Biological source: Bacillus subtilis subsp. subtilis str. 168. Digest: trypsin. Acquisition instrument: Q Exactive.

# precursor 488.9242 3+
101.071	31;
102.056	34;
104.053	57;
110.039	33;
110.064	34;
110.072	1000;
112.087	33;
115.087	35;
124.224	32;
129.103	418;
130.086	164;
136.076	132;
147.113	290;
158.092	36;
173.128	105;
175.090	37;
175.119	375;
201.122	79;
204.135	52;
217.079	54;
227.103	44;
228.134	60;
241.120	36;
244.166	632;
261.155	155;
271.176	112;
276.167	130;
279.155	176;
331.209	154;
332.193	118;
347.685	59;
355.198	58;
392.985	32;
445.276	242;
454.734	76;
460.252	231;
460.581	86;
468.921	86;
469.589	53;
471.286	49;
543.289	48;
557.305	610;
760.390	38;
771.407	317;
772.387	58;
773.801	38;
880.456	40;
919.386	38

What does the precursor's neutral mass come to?
The expression (m/z − 1.00728) × 3 evaluates to 1463.751 Da.

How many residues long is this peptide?
Peptide length = 13 residues.

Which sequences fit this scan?
TVRDAVEHPEVGR (confidence 99%)

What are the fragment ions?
{"imm(E)": 102.056, "imm(H)": 110.072, "imm(R-NH3)": 112.087, "y1-NH3": 158.092, "a2": 173.128, "y1": 175.119, "b2": 201.122, "internal-PE": 227.103, "y5^2+": 279.155, "y3": 331.209, "y6^2+": 347.685, "b8^2+": 454.734, "y4": 460.252, "b5": 543.289, "y5": 557.305, "b7": 771.407}

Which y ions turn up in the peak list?
y1, y3, y4, y5 and y6.